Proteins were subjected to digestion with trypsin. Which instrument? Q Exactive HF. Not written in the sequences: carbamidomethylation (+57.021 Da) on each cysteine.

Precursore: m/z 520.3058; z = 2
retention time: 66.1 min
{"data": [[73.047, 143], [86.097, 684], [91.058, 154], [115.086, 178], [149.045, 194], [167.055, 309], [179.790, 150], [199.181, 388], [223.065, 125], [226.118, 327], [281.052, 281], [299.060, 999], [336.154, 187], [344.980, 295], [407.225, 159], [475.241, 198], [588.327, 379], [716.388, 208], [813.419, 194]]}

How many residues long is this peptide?
Peptide length = 9 residues.

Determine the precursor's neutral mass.
Mass (neutral) 1038.597 Da, computed as (m/z − 1.00728) × 2.

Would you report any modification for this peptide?
No modification to report.

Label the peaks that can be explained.
y4 at 475.241, y5 +L at 588.327, y6 +Q at 716.388, y7^2 +P at 407.225, a2 at 199.181, immonium L/I at 86.097

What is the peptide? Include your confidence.
1) LIPQLGWGR (99%)